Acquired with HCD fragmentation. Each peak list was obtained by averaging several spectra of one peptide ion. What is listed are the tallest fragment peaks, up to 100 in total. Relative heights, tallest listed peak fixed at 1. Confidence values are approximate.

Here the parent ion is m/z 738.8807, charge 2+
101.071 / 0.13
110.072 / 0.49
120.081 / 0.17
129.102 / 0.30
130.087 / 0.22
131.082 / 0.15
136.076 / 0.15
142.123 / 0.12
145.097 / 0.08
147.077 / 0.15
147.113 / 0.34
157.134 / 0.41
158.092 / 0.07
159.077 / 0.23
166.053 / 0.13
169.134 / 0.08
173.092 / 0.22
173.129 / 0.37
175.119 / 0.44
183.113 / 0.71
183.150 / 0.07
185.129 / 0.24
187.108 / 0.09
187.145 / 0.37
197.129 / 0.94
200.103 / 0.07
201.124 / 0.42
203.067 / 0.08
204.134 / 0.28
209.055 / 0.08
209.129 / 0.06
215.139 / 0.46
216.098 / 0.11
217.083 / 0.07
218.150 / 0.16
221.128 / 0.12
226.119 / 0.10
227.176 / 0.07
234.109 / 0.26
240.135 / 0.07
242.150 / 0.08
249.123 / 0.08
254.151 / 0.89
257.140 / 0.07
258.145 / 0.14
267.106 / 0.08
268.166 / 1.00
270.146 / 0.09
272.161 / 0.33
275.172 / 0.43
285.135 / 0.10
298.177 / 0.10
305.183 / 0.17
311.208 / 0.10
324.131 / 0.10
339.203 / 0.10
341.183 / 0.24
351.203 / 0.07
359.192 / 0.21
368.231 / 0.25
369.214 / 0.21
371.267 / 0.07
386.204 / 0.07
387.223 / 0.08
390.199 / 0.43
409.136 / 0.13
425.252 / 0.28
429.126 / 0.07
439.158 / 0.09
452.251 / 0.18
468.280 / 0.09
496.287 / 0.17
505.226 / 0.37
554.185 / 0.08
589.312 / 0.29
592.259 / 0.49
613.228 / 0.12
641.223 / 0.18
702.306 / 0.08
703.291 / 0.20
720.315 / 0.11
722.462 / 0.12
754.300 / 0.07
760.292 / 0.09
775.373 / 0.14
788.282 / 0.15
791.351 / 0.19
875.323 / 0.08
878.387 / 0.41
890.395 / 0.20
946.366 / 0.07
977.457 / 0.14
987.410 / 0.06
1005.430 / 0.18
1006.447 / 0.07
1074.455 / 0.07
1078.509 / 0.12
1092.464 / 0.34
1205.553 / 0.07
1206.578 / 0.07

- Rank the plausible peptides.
  ITALTVSAQSN[+0.9840]DAGK
Probability correct: 99%
Alternatives: n/a

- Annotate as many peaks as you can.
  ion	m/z
y_1	147.113
y_2	204.134
y_3	275.172
y_4	390.199
y_5	505.226
y_6	592.259
y_7	720.315
y_8	791.351
y_9	878.387
y_10	977.457
y_11	1078.509
b_2	215.139
y_1-18	129.102
y_1-17	130.087
y_2-17	187.108
y_3-17	258.145
y_7-18	702.306
y_7-17	703.291
b_2-18	197.129
b_3-18	268.166
a_2	187.145
internal TVSA	359.192
internal VSAQ	386.204
internal TALT	387.223
imm(Q)	101.071

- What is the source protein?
  N-acetyl-gamma-glutamyl-phosphate reductase (argC, P11446), residues 29 to 43.